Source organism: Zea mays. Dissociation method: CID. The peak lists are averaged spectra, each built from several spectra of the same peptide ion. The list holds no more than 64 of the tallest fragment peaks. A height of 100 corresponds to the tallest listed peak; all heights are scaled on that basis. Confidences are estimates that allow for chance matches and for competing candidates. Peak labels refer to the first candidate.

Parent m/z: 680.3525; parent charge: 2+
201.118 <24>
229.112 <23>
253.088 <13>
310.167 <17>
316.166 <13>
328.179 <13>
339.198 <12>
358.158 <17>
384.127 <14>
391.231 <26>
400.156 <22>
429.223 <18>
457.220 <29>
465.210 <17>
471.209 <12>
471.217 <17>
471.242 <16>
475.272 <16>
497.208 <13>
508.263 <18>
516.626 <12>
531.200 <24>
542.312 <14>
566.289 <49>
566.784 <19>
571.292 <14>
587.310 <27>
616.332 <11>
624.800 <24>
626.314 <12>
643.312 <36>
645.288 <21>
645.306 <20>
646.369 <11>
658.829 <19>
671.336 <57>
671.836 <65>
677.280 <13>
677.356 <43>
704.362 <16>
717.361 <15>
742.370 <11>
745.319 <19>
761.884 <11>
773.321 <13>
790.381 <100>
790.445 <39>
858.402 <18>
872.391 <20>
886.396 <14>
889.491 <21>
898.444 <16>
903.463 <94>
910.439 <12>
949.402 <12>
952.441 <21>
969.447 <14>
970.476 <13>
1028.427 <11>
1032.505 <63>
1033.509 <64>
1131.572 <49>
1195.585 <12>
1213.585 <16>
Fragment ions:
mz,ion
391.231,y3
643.312,y5
790.381,y6
903.463,y7
1032.505,y8
1131.572,y9
566.289,y9^2
229.112,b2
328.179,b3
457.220,b4
717.361,b6
969.447,b8
1213.585,b10
310.167,b3-18
1195.585,b10-18
201.118,a2
429.223,a4
671.336,precursor-18^2
671.836,precursor-17^2
253.088,internal HD
384.127,internal HDM
400.156,internal FHD
497.208,internal HDML
531.200,internal FHDM
566.784,y9^2 isotope
1033.509,y8 isotope
Ranked matches:
1. EVVELFHDMLK	99%
Calculated monoisotopic mass: 1358.6904 Da | Matched intensity: 58% | Backbone bonds with an ion: 7 of 10 | Residues the ladder does not order: E1-V2, H7-D8, M9-L10